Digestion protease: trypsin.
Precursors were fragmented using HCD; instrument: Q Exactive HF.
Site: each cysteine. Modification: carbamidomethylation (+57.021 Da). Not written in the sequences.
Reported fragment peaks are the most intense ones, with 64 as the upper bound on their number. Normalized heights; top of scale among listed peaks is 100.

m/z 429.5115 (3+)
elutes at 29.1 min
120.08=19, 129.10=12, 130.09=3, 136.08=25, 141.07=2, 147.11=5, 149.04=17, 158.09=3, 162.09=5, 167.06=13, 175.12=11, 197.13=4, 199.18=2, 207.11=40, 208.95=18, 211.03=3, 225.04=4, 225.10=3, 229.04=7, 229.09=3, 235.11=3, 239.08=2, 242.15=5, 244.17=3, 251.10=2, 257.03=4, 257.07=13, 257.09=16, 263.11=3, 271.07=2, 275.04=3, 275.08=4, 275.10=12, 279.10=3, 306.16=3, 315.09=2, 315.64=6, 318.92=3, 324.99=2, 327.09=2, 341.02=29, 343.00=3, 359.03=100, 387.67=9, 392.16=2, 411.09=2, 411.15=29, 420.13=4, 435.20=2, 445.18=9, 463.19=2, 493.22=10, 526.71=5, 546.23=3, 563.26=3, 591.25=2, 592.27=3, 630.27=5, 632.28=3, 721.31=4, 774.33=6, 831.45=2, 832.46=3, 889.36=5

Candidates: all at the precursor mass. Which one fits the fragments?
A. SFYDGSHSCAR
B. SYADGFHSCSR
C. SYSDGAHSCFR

The answer is A. b and y ions matched to peaks: 10 for A, 2 for B and 2 for C.

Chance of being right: 99%
Fragment assignments:
ion	m/z
imm(F)	120.08
imm(Y)	136.08
y1-NH3	158.09
y1	175.12
a2	207.11
b2	235.11
y5++	315.64
y7++	387.67
y8++	445.18
y4	493.22
y9++	526.71
y5	630.27
y7	774.33
y8	889.36